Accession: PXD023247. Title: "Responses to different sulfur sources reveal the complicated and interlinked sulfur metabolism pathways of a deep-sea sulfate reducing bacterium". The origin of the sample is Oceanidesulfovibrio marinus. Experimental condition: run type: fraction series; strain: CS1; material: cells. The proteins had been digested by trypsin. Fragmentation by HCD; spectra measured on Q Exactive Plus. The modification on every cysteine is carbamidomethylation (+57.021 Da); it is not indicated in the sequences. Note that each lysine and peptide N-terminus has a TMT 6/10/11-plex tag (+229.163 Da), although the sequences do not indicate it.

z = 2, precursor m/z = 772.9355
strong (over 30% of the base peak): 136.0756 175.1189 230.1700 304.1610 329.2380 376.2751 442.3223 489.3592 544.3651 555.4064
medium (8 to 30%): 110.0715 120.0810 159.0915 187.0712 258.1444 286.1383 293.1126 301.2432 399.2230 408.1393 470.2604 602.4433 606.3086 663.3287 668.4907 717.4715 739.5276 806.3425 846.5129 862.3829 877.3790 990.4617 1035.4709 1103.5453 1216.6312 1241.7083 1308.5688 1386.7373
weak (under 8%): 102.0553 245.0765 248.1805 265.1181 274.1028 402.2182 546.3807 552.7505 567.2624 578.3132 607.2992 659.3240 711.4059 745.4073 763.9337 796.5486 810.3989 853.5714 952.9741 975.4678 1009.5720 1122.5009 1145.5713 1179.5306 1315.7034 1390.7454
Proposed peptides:
- VLLIAGGWSDER, probability 0.99
Chemical formula: C67[13C]4H114N17[15N]O20 | Calculated monoisotopic mass: 1543.8561 Da | Precursor mass error: +0.2 ppm | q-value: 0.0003 | Protein match: D-alanine--D-alanine ligase (ddl, A0A6P1ZBZ4) | Protein positions: 3-14 | Species: Oceanidesulfovibrio marinus
Peaks accounted for: 304.1610 (y2+), 230.1700 (cleaved tag), 329.2380 (b1+), 555.4064 (b3+), 175.1189 (y1+), 442.3223 (b2+), 1241.7083 (b10+), 1216.6312 (y11+), 668.4907 (b4+), 877.3790 (y8+), 301.2432 (a1+), 990.4617 (y9+), 739.5276 (b5+), 1103.5453 (y10+), 159.0915 (imm(W)), 806.3425 (y7+), 853.5714 (b7+), 102.0553 (imm(E)), 796.5486 (b6+), 245.0765 (internal-DE), 763.9337 (prec-H2O++)